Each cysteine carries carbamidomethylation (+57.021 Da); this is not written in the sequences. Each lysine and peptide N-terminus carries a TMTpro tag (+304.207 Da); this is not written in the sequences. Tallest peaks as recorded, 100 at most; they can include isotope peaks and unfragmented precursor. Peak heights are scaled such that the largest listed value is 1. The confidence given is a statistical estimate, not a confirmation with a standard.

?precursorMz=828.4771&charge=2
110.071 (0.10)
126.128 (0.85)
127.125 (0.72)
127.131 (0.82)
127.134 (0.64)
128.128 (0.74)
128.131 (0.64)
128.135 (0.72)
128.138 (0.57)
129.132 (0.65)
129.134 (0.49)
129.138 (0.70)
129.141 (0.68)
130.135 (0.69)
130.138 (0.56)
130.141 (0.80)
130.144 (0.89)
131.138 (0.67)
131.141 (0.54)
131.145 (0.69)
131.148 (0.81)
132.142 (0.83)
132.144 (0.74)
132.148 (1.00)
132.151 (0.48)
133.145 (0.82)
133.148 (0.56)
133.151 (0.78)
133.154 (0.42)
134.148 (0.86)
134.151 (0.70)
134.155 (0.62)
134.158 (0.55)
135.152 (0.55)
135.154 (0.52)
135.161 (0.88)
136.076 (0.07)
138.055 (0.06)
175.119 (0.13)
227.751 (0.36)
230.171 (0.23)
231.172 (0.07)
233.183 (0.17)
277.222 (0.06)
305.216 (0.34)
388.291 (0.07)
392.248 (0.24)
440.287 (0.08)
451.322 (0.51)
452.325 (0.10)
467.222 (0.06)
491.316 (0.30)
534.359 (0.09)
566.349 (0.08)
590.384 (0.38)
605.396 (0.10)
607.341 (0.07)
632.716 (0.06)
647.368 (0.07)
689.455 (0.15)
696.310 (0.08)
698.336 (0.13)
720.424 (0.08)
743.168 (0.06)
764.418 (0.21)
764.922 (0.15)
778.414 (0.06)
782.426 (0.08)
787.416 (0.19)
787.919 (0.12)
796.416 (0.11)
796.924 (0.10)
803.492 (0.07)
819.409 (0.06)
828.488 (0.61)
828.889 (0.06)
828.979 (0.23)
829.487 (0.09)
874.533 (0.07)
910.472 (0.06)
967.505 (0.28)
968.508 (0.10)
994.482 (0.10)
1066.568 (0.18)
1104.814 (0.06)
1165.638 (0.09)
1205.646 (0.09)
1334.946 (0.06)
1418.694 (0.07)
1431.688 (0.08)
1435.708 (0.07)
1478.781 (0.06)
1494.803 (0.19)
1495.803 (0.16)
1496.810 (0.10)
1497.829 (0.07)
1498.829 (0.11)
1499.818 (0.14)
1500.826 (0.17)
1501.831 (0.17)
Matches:
* SVVVGGASEDK | 99%
Modifications: only the fixed ones | Molecular formula: C59[13C]14H124N14[15N]4O24 | Error: +0.6 ppm | Intensity explained: 83% | Bonds covered: 9 of 10 | Protein: Cadherin EGF LAG seven-pass G-type receptor 1 (CELSR1, Q9NYQ6) | Organism: Homo sapiens
Peak assignments: 126.128 [reporter ion], 127.125 [reporter ion], 127.131 [reporter ion], 127.134 [reporter ion], 128.128 [reporter ion], 128.131 [reporter ion], 128.135 [reporter ion], 128.138 [reporter ion], 129.132 [reporter ion], 129.134 [reporter ion], 129.138 [reporter ion], 129.141 [reporter ion], 130.135 [reporter ion], 130.138 [reporter ion], 130.141 [reporter ion], 130.144 [reporter ion], 131.138 [reporter ion], 131.141 [reporter ion], 131.145 [reporter ion], 131.148 [reporter ion], 132.142 [reporter ion], 132.144 [reporter ion], 132.148 [reporter ion], 132.151 [reporter ion], 133.145 [reporter ion], 133.148 [reporter ion], 133.151 [reporter ion], 133.154 [reporter ion], 134.148 [reporter ion], 134.151 [reporter ion], 134.155 [reporter ion], 134.158 [reporter ion], 135.152 [reporter ion], 135.154 [reporter ion], 135.161 [reporter ion], 305.216 [cleaved tag], 392.248 [b1], 451.322 [y1], 452.325 [y1 isotope], 491.316 [b2], 566.349 [y2], 590.384 [b3], 689.455 [b4], 764.418 [y4-18], 782.426 [y4], 803.492 [b6], 874.533 [b7], 910.472 [y6], 967.505 [y7], 968.508 [y7 isotope], 1066.568 [y8], 1165.638 [y9], 1205.646 [b10]

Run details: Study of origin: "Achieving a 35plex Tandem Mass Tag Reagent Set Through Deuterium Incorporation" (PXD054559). organism=Homo sapiens. The protease here was trypsin. Fragmentation | HCD.